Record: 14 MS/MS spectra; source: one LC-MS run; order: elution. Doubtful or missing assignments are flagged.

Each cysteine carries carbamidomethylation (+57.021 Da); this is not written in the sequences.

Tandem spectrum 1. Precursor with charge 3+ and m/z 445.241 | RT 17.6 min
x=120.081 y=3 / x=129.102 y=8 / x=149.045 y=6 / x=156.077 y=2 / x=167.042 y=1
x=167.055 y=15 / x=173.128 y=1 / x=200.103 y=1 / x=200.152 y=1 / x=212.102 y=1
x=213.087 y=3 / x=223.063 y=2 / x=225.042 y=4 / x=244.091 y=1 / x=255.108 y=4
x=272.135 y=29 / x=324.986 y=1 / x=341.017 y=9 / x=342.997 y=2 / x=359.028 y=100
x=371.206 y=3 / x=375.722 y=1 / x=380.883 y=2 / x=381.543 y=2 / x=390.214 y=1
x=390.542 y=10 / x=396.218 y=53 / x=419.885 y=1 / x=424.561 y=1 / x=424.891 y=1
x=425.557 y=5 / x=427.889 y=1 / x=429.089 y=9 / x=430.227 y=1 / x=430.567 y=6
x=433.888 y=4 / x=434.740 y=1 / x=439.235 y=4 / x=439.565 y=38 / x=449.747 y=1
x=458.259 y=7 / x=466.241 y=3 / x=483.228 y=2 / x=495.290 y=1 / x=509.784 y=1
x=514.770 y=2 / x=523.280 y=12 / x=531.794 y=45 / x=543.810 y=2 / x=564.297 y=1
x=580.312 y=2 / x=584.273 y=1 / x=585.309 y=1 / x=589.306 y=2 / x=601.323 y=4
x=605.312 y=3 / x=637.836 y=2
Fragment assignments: immonium F = 120.081, b2-NH3 = 255.108, b2 = 272.135, y6++ = 375.722, b7++ = 434.740, prec-H2O+++ = 439.235, prec-NH3+++ = 439.565, y4 = 466.241, b4 = 483.228, y9-NH3++ = 523.280, y9++ = 531.794, b5 = 584.273, y10++ = 589.306, y5-NH3 = 605.312
Peptide call: RDPNTKRSRGF (99%)
Matched intensity: 34%
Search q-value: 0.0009

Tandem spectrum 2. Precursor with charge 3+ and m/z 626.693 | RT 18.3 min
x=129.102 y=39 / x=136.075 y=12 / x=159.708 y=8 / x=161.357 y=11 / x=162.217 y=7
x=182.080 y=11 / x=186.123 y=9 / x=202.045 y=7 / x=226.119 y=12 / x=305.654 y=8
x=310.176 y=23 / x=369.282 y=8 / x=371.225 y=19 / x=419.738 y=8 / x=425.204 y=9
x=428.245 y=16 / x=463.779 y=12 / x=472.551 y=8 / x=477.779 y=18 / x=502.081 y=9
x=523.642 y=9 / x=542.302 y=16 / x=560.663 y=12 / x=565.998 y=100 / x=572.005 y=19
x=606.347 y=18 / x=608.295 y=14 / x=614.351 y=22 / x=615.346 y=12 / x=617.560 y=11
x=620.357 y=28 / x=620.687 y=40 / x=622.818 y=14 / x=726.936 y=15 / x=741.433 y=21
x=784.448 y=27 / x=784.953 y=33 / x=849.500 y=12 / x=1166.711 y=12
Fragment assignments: immonium Y = 136.075, y1 = 182.080, y2 = 310.176, b6++ = 371.225, b7-NH3++ = 419.738, y3 = 425.204, b7++ = 428.245, b8++ = 477.779, b9++ = 542.302, b10++ = 606.347, prec-H2O+++ = 620.357, prec-NH3+++ = 620.687, b12++ = 726.936, b6 = 741.433, b13++ = 784.448, b13++ M+1 = 784.953
Peptide call: RKQAEKNVEKKIDKY at M+1 (99%)
Matched intensity: 46%
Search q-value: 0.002

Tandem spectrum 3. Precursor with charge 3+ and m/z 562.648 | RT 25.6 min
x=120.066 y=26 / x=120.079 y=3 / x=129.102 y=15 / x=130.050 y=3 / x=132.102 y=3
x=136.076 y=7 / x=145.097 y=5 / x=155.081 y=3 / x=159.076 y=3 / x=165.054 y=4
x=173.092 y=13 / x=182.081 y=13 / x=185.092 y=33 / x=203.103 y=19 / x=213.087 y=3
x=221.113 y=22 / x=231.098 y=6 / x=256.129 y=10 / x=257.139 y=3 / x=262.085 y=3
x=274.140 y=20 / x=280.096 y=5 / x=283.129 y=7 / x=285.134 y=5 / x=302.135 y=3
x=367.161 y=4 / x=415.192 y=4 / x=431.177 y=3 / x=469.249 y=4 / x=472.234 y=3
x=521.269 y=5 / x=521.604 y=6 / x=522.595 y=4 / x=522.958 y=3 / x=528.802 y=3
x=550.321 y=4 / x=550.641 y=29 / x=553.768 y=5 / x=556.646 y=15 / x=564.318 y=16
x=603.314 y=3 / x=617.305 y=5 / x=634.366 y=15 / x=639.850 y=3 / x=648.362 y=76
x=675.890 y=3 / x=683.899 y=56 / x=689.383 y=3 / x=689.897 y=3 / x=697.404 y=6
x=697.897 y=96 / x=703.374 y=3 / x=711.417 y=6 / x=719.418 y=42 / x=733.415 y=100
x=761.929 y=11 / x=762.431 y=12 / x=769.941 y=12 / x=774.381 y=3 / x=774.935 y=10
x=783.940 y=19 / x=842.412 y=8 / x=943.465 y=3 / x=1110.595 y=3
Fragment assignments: y1 = 120.066, int(AT-CO) = 145.097, int(AT-H2O) = 155.081, int(AT) = 173.092, y2-H2O = 203.103, y2 = 221.113, y3-H2O = 274.140, b9++ = 528.802, prec-H2O+++ = 556.646, b10++ = 564.318, b12-NH3++ = 639.850, b12++ = 648.362, b13-NH3++ = 689.383, b13++ = 697.897, b14++ = 733.415, b15-H2O++ = 774.935, b15++ = 783.940, b10-NH3 = 1110.595
Peptide call: TRVSVQRTQAPAVATT (90%)
Matched intensity: 54%
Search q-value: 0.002

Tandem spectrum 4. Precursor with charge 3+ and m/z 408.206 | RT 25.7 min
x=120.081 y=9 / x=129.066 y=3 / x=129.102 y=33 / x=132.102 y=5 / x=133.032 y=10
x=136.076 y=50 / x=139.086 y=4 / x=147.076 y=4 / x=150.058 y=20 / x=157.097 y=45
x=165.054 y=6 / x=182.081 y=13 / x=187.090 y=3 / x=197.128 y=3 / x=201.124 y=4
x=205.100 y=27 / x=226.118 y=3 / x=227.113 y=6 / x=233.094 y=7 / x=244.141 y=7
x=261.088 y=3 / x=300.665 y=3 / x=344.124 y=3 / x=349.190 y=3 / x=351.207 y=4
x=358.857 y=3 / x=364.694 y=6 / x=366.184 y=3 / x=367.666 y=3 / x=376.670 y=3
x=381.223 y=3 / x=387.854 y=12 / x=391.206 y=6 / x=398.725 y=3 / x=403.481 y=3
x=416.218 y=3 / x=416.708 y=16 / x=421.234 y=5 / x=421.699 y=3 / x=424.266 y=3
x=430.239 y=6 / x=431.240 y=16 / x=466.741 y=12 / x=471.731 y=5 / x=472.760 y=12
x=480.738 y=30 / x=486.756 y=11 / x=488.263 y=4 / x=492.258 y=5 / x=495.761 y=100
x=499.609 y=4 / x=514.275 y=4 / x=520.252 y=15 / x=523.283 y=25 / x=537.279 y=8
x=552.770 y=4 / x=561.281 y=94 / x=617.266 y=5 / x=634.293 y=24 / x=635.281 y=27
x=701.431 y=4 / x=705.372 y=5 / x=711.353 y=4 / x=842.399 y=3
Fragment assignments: y1 = 150.058, a2 = 205.100, b2 = 233.094, int(RS) = 244.141, int(ME) = 261.088, b3-H2O = 344.124, b7++ = 416.708, y7++ = 431.240, b8-H2O++ = 471.731, b8++ = 480.738, y8-H2O++ = 486.756, y8++ = 495.761, b9++ = 537.279, y9-NH3++ = 552.770, y9++ = 561.281, y6 = 705.372
Peptide call: TMERSARQIM (99%)
Matched intensity: 46%
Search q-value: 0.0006

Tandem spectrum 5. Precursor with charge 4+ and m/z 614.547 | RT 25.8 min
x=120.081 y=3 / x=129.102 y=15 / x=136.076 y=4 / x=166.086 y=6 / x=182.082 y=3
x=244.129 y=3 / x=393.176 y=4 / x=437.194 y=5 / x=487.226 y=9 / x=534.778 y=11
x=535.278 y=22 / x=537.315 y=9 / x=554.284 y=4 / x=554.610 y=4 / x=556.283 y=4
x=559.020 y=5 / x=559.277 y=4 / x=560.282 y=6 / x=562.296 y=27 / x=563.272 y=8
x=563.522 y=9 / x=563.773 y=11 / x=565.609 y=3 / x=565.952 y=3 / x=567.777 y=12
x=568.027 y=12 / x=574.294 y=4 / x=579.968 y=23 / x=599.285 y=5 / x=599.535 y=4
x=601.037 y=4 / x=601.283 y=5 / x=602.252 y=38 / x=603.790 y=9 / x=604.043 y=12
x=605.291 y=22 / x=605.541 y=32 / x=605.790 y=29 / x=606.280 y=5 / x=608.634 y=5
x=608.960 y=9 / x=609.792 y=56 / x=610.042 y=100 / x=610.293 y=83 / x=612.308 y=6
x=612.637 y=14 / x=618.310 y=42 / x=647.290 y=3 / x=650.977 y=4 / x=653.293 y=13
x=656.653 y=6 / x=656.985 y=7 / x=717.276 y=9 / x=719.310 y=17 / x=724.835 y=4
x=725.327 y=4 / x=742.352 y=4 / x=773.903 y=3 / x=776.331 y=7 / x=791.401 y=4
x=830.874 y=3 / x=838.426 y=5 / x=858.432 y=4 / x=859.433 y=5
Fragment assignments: b7++ = 437.194, b4 = 487.226, b14+++ = 560.282, y14+++ = 579.968, b5 = 602.252, b10-NH3++ = 603.790, prec-H2O++++ = 609.792, prec-NH3++++ = 610.042, prec-NH3++++ M+1 = 610.293, y15+++ = 618.310, y5 = 647.290, y16+++ = 656.653, y16+++ M+1 = 656.985, b6 = 717.276, y6 = 776.331, y13++ = 791.401
Peptide call: RNTDDDRPPRRIADEDRGNW at M+1 (90%)
Matched intensity: 50%
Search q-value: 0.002

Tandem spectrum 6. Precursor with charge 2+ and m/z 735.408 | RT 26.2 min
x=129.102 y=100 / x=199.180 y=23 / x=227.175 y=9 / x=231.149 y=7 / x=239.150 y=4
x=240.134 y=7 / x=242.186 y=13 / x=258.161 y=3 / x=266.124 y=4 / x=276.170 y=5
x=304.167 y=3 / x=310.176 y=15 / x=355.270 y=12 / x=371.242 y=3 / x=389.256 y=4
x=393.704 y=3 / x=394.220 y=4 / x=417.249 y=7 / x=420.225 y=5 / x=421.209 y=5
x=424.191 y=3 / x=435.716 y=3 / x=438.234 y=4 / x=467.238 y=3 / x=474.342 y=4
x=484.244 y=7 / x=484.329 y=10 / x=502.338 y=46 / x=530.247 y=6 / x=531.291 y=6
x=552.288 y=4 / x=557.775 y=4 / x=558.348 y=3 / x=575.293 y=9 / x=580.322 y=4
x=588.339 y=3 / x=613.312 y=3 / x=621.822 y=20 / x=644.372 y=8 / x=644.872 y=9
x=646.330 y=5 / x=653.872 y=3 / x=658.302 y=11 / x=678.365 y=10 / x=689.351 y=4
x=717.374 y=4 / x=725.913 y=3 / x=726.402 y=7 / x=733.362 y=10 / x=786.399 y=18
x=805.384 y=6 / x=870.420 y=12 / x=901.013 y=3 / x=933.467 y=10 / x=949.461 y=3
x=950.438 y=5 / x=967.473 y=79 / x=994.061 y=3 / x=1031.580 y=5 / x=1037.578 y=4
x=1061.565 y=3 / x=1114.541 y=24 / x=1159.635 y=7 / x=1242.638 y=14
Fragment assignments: a2 = 199.180, b2 = 227.175, int(LK) = 242.186, int(HQ) = 266.124, int(KF) = 276.170, y2 = 310.176, b3 = 355.270, int(LKF) = 389.256, int(HQK) = 394.220, y3-H2O = 420.225, y3-NH3 = 421.209, int(SAHQ) = 424.191, y7++ = 435.716, y3 = 438.234, a4 = 474.342, y8++ = 484.244, b4-H2O = 484.329, b4 = 502.338, int(PHSAH) = 530.247, y9++ = 557.775, y4 = 575.293, b10++ = 580.322, y10-NH3++ = 613.312, y10++ = 621.822, b11++ = 644.372, b11++ M+1 = 644.872, y5 = 646.330, int(PHSAHQ) = 658.302, y11++ = 678.365, y6 = 733.362, y7 = 870.420, y8-H2O = 949.461, y8-NH3 = 950.438, y8 = 967.473, b9 = 1031.580, y9 = 1114.541, b10 = 1159.635, y10 = 1242.638
Peptide call: ILKFPHSAHQKY at M+1 (99%)
Matched intensity: 65%
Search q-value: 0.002

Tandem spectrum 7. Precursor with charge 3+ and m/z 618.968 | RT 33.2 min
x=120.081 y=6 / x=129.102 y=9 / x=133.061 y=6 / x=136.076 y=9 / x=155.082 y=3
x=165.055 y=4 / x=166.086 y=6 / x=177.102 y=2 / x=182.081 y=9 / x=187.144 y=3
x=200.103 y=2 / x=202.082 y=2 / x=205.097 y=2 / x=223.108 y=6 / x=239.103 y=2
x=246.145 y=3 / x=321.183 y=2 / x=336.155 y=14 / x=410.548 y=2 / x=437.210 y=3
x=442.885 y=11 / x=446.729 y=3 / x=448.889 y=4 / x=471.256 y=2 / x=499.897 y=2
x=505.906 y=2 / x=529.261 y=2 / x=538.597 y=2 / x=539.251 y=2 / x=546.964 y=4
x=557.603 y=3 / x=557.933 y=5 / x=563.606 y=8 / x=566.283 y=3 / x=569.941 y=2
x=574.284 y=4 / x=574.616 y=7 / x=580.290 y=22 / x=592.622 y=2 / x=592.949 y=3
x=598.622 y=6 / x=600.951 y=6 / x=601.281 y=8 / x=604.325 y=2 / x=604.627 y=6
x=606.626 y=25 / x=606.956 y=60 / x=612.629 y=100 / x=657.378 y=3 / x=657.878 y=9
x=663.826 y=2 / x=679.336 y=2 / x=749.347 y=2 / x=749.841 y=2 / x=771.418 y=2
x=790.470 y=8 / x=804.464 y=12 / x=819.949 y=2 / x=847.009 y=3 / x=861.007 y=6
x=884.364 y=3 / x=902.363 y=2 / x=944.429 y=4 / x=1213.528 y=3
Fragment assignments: immonium F = 120.081, immonium Y = 136.076, y1 = 166.086, y2-H2O = 205.097, y2 = 223.108, b5++ = 321.183, b8-H2O++ = 446.729, y15+++ = 580.290, prec-H2O+++ = 612.629, b11-H2O++ = 663.826, y8 = 944.429, y11 = 1213.528
Peptide call: DRRGRPGDRYDGMVGF at M+1 (75%) or none of these (25%)

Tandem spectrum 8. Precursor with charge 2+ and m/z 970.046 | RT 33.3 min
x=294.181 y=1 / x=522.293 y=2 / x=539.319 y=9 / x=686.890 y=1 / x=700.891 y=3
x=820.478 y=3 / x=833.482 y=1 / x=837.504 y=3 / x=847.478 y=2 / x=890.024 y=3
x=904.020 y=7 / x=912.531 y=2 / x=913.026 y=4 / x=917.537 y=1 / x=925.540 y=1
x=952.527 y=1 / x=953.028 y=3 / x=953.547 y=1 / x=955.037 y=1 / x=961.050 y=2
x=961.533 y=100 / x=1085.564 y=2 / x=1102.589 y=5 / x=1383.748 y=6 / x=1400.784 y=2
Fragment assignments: int(PPV) = 294.181, y5-NH3 = 522.293, y5 = 539.319, b14++ = 700.891, b8-NH3 = 820.478, b8 = 837.504, b17++ = 847.478, b18++ = 904.020, b9-NH3 = 917.537, prec-H2O++ = 961.050, prec-NH3++ = 961.533, y11-NH3 = 1085.564, y11 = 1102.589, b14-NH3 = 1383.748, b14 = 1400.784
Peptide call: SVGAPRRIPPPGSQPPVLN (60%) or none of these (40%)

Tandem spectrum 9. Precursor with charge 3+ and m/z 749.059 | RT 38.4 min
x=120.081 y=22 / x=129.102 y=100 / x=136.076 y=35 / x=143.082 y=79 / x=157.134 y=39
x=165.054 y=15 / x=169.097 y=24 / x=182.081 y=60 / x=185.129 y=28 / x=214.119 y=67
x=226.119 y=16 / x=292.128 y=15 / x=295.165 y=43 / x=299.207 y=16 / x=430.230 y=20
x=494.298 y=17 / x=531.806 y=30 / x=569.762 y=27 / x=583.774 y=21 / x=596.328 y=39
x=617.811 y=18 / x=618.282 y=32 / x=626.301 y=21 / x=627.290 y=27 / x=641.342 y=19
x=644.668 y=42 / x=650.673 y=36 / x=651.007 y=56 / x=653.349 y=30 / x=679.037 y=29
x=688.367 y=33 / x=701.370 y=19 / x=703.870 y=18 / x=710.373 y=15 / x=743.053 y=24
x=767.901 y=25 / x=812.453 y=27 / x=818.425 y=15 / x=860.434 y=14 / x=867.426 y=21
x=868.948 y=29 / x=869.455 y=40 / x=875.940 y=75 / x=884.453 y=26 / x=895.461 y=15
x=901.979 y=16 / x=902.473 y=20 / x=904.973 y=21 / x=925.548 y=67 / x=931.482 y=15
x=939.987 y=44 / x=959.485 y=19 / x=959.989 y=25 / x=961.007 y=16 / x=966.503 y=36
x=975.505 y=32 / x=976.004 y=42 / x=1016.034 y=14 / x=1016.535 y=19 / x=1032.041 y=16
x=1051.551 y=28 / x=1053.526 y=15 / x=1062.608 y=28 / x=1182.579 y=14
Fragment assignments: immonium Y = 136.076, b2 = 143.082, int(AI-CO) = 157.134, y1 = 182.081, int(AI) = 185.129, b3 = 214.119, y2 = 295.165, y4 = 494.298, b10++ = 531.806, b11++ = 596.328, b12++ = 653.349, y18+++ = 701.370, b13++ = 703.870, y6 = 710.373, prec-NH3+++ = 743.053, b14++ = 767.901, b8 = 812.453, b15++ = 818.425, b16-NH3++ = 867.426, b16++ = 875.940, y15++ = 901.979, y15++ M+1 = 902.473, b9 = 925.548, b17-NH3++ = 931.482, b17++ = 939.987, y16++ = 959.485, y16++ M+1 = 959.989, b18-H2O++ = 966.503, b18++ = 975.505, b18++ M+1 = 976.004, y17++ = 1016.034, y17++ M+1 = 1016.535, b19++ = 1032.041, y18++ = 1051.551, y9 = 1053.526, b10 = 1062.608
Peptide call: AAAIDTRILHENTQTDKALY at M+1 (99%)
Matched intensity: 60%
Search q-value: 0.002

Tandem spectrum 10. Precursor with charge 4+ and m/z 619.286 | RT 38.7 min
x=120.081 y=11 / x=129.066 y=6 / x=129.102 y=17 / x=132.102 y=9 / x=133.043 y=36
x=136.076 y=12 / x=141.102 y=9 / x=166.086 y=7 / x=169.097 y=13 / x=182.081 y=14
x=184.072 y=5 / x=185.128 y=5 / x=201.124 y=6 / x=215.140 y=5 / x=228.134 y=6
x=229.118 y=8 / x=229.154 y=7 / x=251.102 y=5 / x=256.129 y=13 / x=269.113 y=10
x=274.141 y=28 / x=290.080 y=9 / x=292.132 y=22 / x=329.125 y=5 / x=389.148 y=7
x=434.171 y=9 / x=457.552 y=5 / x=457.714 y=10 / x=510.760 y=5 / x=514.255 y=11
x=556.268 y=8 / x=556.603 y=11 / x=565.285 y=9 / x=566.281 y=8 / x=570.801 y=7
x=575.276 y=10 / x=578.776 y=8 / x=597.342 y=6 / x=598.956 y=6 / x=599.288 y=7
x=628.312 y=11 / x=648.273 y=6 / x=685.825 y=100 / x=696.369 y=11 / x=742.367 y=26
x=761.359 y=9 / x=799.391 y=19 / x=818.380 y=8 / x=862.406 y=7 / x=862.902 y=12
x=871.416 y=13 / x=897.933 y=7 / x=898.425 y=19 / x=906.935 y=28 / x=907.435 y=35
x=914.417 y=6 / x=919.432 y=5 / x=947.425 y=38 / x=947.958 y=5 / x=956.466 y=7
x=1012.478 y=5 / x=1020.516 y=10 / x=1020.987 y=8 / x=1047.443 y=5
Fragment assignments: int(GA) = 129.066, immonium C(cam) = 133.043, int(PA-CO) = 141.102, int(PA) = 169.097, int(DI-CO) = 201.124, int(IN) = 228.134, int(DI) = 229.118, y3-H2O = 256.129, y3 = 274.141, int(EC) = 290.080, int(CPA) = 329.125, int(VEC) = 389.148, y4 = 434.171, b12+++ = 457.552, b8++ = 457.714, b9++ = 514.255, b5 = 565.285, b10++ = 570.801, b11++ = 628.312, b12++ = 685.825, b13++ = 742.367, b7 = 799.391, b16-H2O++ = 862.406, b16-NH3++ = 862.902, b16++ = 871.416, b17-H2O++ = 897.933, b17-NH3++ = 898.425, b17++ = 906.935, b17++ M+1 = 907.435, b8 = 914.417, b18-NH3++ = 947.958, b18++ = 956.466, b19-NH3++ = 1012.478, b19++ = 1020.987
Peptide call: VDGRHPHDIIDDINSGAVECPAS (90%)
Matched intensity: 64%
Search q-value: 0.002

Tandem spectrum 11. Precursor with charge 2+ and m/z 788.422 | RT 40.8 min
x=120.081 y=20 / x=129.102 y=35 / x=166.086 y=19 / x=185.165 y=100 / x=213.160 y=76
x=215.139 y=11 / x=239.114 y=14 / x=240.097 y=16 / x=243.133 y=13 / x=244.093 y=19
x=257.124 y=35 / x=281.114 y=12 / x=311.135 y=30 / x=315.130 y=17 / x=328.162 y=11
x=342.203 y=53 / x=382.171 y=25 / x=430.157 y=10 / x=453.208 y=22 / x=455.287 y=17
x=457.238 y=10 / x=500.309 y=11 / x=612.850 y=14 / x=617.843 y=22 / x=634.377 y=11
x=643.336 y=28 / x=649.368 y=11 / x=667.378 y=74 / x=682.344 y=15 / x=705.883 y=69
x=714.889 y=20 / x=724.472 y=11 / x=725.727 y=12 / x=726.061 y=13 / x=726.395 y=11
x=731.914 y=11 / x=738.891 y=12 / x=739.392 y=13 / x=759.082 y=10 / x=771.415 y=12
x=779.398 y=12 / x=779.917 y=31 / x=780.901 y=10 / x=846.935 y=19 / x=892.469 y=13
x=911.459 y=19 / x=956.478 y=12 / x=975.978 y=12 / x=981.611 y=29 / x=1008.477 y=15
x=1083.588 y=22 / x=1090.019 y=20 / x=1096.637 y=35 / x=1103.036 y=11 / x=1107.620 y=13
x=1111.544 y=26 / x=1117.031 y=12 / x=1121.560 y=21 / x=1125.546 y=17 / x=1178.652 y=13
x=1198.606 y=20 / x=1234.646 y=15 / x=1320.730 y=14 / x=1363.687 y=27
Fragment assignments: immonium F = 120.081, y1 = 166.086, a2 = 185.165, b2 = 213.160, int(LE-CO) = 215.139, int(LE) = 243.133, int(DQ) = 244.093, y2 = 281.114, int(DQA) = 315.130, b3 = 342.203, int(DQAD) = 430.157, b4 = 455.287, b10++ = 612.850, y11++ = 682.344, b12++ = 705.883, b6 = 724.472, y12++ = 738.891, y12++ M+1 = 739.392, prec-NH3++ = 779.917, b8 = 981.611, y8 = 1008.477, b9 = 1096.637, y9 = 1121.560, y10 = 1234.646, y11 = 1363.687
Peptide call: VLEIIREKDQADF (99%)
Matched intensity: 49%
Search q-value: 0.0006

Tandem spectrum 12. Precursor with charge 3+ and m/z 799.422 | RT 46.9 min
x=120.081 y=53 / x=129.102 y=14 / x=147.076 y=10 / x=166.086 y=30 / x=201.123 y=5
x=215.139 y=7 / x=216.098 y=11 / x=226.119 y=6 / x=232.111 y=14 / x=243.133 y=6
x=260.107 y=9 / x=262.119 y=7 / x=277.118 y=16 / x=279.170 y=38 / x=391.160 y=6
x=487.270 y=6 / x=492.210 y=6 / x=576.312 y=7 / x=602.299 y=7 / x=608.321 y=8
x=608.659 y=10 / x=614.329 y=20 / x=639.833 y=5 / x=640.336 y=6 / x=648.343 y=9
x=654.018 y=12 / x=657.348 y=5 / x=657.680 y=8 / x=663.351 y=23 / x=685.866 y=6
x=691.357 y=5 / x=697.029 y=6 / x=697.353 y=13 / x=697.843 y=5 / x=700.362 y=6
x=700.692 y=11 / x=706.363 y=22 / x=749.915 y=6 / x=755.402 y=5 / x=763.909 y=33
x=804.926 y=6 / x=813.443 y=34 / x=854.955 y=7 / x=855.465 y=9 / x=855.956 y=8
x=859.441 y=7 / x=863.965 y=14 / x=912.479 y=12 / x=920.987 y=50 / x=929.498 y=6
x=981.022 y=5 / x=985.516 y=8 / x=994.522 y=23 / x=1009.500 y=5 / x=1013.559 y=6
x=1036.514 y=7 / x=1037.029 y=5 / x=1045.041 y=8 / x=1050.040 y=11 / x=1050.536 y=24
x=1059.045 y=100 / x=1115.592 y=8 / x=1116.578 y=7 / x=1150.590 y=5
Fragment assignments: immonium F = 120.081, y1 = 166.086, int(VT) = 201.123, int(EI-CO) = 215.139, int(TN) = 216.098, a2 = 232.111, int(EI) = 243.133, b2 = 260.107, int(NF) = 262.119, int(FE) = 277.118, y2 = 279.170, int(NFE) = 391.160, b4 = 487.270, int(TNFE) = 492.210, b5 = 602.299, b12++ = 685.866, b14-NH3++ = 755.402, b14++ = 763.909, b15-NH3++ = 804.926, b15++ = 813.443, b16-H2O++ = 854.955, b7 = 859.441, b16++ = 863.965, b17-NH3++ = 912.479, b17++ = 920.987, b18-H2O++ = 985.516, b18++ = 994.522, b19-H2O++ = 1050.040, b19-NH3++ = 1050.536, b19++ = 1059.045, b20++ = 1115.592
Peptide call: CVKVDRTPKGTQGVVTNFEIF at M+1 (99%)
Matched intensity: 66%
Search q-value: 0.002

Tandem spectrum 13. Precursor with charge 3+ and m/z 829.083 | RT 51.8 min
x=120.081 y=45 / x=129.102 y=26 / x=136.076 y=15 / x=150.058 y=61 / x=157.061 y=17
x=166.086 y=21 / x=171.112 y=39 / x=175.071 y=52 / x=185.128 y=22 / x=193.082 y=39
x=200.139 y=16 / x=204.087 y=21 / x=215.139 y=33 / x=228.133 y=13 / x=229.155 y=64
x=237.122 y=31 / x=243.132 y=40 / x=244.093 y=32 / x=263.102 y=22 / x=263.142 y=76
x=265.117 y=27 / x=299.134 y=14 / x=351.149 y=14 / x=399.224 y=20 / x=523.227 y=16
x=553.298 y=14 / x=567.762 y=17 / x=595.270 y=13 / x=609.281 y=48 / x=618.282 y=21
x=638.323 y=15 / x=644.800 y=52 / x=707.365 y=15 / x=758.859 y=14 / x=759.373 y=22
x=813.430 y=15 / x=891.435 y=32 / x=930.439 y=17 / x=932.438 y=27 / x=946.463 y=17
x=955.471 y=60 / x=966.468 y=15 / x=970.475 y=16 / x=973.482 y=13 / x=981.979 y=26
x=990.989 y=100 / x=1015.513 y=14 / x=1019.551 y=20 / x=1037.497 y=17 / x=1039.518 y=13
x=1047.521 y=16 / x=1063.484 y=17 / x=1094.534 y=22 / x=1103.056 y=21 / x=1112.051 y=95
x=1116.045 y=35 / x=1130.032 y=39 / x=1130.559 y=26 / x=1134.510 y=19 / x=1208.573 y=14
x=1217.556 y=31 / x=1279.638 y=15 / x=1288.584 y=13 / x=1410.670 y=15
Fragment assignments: y1 = 150.058, a2 = 215.139, b2 = 243.132, y2 = 263.142, b5-H2O = 553.298, b13++ = 758.859, b7 = 813.430, b16++ = 891.435, b17-H2O++ = 946.463, b17++ = 955.471, b18-H2O++ = 981.979, b18++ = 990.989, b9 = 1015.513, b19++ = 1047.521, b20-H2O++ = 1103.056, b20++ = 1112.051
Peptide call: ELAKEIEMASEERPPAQALEIM (90%)
Matched intensity: 35%
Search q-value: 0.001

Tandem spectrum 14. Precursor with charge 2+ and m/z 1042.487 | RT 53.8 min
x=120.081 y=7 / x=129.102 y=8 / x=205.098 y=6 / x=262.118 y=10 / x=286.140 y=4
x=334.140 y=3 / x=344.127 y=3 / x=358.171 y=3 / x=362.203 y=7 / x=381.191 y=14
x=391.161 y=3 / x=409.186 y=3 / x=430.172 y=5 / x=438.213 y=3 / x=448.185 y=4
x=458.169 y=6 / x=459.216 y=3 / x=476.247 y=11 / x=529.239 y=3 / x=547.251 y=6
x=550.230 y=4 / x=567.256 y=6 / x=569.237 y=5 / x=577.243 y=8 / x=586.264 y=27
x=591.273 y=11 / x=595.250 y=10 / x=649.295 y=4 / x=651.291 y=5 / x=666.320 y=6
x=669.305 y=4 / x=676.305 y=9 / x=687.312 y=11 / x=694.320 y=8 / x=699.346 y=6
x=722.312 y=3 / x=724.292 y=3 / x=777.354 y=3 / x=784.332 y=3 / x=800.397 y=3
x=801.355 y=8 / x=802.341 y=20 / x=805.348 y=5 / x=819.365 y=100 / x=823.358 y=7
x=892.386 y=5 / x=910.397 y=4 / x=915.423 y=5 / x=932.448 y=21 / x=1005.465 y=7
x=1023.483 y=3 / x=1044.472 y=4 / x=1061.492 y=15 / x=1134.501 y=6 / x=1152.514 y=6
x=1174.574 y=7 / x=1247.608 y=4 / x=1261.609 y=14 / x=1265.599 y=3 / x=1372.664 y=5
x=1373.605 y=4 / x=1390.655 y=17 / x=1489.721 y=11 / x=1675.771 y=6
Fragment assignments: immonium F = 120.081, b2 = 205.098, b3 = 262.118, int(GEV) = 286.140, int(FGE) = 334.140, int(PMD) = 344.127, int(DNK) = 358.171, y3 = 362.203, a4 = 381.191, int(GFGE) = 391.161, b4 = 409.186, int(PMDN) = 458.169, y4-NH3 = 459.216, y4 = 476.247, a6 = 567.256, b6-H2O = 577.243, int(PMDNK) = 586.264, y5 = 591.273, b6 = 595.250, a7 = 666.320, b7-H2O = 676.305, y12-NH3++ = 687.312, b7 = 694.320, y6 = 722.312, y7-H2O = 801.355, y7-NH3 = 802.341, b8-H2O = 805.348, y7 = 819.365, b8 = 823.358, b9-H2O = 892.386, b9 = 910.397, y8-NH3 = 915.423, y8 = 932.448, b10-H2O = 1005.465, b10 = 1023.483, y9-NH3 = 1044.472, y9 = 1061.492, b11-H2O = 1134.501, b11 = 1152.514, y10 = 1174.574, y11 = 1261.609, b12 = 1265.599, y12 = 1390.655, y13 = 1489.721, y15 = 1675.771
Peptide call: FGGFGEVESIELPMDNKTN (99%)
Matched intensity: 85%
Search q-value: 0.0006

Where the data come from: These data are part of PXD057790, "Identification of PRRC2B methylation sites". The biological material was derived from Homo sapiens. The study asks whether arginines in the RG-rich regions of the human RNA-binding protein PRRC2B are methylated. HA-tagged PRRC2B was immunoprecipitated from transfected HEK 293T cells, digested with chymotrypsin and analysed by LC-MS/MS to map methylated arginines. Conditions of this sample: strain: HEK 293T; extract: chymotrypsin digest. Cleaved with chymotrypsin. Spectra from Q Exactive, fragmentation method HCD.